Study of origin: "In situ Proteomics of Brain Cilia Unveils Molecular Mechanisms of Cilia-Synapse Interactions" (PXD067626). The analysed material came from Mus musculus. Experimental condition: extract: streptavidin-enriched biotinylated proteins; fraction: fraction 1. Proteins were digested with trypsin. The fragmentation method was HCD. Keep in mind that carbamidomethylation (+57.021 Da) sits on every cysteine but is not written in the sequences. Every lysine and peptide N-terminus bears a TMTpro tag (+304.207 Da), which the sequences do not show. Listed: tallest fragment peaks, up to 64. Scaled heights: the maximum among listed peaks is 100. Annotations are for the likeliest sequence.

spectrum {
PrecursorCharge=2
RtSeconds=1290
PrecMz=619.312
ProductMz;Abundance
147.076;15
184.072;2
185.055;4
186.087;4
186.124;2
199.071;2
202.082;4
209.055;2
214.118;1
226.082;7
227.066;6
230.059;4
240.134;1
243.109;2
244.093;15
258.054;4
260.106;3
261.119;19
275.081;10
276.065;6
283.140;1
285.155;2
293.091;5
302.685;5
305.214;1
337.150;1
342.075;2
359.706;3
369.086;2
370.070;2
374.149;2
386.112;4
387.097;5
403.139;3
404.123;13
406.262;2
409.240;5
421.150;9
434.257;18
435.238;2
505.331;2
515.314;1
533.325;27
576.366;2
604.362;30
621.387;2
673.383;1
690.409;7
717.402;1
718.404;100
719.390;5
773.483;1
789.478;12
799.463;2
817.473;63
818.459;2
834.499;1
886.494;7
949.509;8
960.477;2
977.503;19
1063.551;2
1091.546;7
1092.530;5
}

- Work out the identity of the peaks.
  147.076 (y1), 186.087 (internal AN), 186.124 (internal NV-CO), 214.118 (internal NV), 243.109 (y2-H2O), 244.093 (y2-NH3), 260.106 (internal VC), 261.119 (y2), 275.081 (internal CN), 285.155 (internal VAN), 305.214 (tag ion), 374.149 (internal NVC), 403.139 (y3-H2O), 404.123 (y3-NH3), 406.262 (a1), 421.150 (y3), 434.257 (b1), 505.331 (a2), 515.314 (b2-H2O), 533.325 (b2), 576.366 (a3), 604.362 (b3), 690.409 (a4), 718.404 (b4), 789.478 (a5), 799.463 (b5-H2O), 817.473 (b5), 949.509 (a6), 960.477 (b6-NH3), 977.503 (b6), 1063.551 (a7), 1091.546 (b7)

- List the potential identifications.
  EVANVCNQ - 99%